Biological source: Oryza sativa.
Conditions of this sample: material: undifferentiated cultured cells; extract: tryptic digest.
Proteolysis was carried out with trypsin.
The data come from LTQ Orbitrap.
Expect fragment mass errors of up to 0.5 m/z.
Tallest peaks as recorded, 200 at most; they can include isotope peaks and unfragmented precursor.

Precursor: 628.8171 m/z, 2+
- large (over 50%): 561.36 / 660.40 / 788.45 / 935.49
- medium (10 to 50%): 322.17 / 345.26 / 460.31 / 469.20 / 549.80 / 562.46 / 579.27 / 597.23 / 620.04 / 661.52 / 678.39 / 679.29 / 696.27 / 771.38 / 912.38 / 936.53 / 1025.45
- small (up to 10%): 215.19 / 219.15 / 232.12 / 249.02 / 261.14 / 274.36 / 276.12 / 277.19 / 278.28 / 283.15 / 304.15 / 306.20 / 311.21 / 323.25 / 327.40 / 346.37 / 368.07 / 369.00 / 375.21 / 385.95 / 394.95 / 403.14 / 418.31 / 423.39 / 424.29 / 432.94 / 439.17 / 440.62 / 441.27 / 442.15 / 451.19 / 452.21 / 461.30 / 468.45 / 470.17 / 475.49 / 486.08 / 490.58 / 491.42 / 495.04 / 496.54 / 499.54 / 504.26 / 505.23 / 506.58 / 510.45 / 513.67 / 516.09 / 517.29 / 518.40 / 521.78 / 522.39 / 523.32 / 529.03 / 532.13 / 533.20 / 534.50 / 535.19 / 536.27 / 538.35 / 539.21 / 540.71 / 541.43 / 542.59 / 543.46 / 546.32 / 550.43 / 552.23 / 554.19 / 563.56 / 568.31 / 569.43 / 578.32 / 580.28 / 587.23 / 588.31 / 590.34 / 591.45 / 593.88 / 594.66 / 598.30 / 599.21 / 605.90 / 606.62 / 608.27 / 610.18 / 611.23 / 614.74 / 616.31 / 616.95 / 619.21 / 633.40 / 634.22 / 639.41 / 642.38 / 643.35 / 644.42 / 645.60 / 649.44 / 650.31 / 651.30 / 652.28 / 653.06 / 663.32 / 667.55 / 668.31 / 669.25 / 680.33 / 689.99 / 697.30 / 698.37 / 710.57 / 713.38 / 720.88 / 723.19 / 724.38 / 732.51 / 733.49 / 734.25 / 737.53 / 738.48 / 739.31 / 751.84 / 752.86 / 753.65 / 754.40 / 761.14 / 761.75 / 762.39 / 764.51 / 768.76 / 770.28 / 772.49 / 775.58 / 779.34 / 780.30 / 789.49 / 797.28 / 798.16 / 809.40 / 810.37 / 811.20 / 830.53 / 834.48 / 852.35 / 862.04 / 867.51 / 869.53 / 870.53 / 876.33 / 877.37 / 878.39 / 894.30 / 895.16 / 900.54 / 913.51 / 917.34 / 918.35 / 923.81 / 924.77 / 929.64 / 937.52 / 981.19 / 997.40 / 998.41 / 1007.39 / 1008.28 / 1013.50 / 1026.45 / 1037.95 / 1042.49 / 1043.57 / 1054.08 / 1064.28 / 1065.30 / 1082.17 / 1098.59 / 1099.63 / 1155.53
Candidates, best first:
1. TGYFQVTDLGR (prob. 0.99)
Molecular formula: C56H85N15O18
Intensity explained: 74%
Cleavages seen: 8 of 10
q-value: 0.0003
Precursor neutral mass: 1255.620 Da
Identified fragments: y(2) at 232.12, b(3)-18 at 304.15, b(3) at 322.17, y(3) at 345.26, a(4) at 441.27, b(4)-18 at 451.19, b(4)-18 iso1 at 452.21, y(4) at 460.31, y(4) iso1 at 461.30, b(4) at 469.20, b(4) iso1 at 470.17, y(9)^2+ at 549.80, y(5) at 561.36, y(5) iso1 at 562.46, b(5)-18 at 579.27, b(5) at 597.23, b(5) iso1 at 598.30, p-18^2+ at 620.04, y(6)-18 at 642.38, y(6)-18 iso1 at 643.35, y(6) at 660.40, y(6) iso1 at 661.52, a(6) at 668.31, b(6)-18 at 678.39, b(6)-17 at 679.29, b(6)-17 iso1 at 680.33, b(6) at 696.27, b(6) iso1 at 697.30, y(7)-17 at 771.38, y(7)-17 iso1 at 772.49, b(7)-18 at 779.34, b(7)-18 iso1 at 780.30, y(7) at 788.45, y(7) iso1 at 789.49, b(7) at 797.28, b(7) iso1 at 798.16, b(8)-18 at 894.30, b(8)-18 iso1 at 895.16, b(8) at 912.38, b(8) iso1 at 913.51, y(8) at 935.49, y(8) iso1 at 936.53, b(9)-18 at 1007.39, b(9)-18 iso1 at 1008.28, b(9) at 1025.45, b(9) iso1 at 1026.45, y(9) at 1098.59, y(9) iso1 at 1099.63